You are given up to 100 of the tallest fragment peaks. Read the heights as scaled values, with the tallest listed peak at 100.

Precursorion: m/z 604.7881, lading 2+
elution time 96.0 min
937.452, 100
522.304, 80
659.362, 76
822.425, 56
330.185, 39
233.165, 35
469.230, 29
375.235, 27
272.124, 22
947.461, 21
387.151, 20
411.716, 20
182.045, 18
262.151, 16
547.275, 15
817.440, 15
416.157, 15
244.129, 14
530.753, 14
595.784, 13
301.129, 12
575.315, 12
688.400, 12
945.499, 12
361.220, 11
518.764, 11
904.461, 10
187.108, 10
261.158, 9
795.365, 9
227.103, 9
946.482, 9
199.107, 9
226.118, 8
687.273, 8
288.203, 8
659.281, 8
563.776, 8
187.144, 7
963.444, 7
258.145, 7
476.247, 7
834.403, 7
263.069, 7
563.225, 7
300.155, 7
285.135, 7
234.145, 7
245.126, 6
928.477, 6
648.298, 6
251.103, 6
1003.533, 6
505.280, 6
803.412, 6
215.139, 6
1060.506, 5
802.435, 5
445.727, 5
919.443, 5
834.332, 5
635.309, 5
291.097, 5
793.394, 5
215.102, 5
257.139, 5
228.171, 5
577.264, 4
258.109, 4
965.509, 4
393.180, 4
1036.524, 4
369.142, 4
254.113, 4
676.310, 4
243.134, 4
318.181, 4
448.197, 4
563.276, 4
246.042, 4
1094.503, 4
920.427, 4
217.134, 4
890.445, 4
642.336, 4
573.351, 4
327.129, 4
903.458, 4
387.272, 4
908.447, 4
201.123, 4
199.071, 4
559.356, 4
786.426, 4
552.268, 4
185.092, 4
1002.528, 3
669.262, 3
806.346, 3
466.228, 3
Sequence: DGVDYHFLSR [0.99]
Chemical formula: C54H77N15O17; Calculated mass: 1207.5622 Da; Mass error: -0.4 ppm; Explained intensity: 63%; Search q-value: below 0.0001; Source protein: Guanylate kinase (gmk, Q8KFS5); Measured neutral mass: 1207.562 Da; Stretches of unproven order: S9-R10
Peak assignments: y(7) = 937.452; y(4) = 522.304; y(5) = 659.362; y(6) = 822.425; y(5)^2 = 330.185; FL-28 internal = 233.165; y(7)^2 = 469.230; y(3) = 375.235; b(3) = 272.124; b(4) = 387.151; y(6)^2 = 411.716; y(2) = 262.151; y(9)^2 = 547.275; DYH internal = 416.157; a(3) = 244.129; prec-18^2 = 595.784; YH internal = 301.129; y(8)^2 = 518.764; VD-28 internal = 187.108; FL internal = 261.158; b(6) = 687.273; a(6) = 659.281; DYHF internal = 563.225; HF internal = 285.135; y(2)-17 = 245.126; y(4)-17 = 505.280; y(7)-18 = 919.443; VD internal = 215.102; HF-28 internal = 257.139; y(8) = 1036.524; b(4)-18 = 369.142; b(3)-18 = 254.113; YHF internal = 448.197; y(7)-17 = 920.427; y(5)-17 = 642.336; LS internal = 201.123; b(6)-18 = 669.262
Probable co-eluting peptide: DM[Oxidation]QELVDSVR, 2+, precursor 604.29. Ions: b(2) = 263.069; y(3) = 361.220; y(4) = 476.247; y(5) = 575.315; y(6) = 688.400; y(7) = 817.440; y(8) = 945.499

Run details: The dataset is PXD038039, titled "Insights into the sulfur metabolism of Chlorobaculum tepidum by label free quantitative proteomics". The sample under study is from Chlorobaculum tepidum TLS. Label-free proteomics of the green sulfur bacterium Chlorobaculum tepidum at different metabolic states: sulfur production (10 h), start (20 h) and end (40 h) of sulfur consumption after incubation. Whole cell lysates and purified extracellular sulfur globules were analysed. Experimental condition: material: whole cell lysate; time: 40 hours post incubation. Protease: trypsin. Peptides were fragmented with HCD.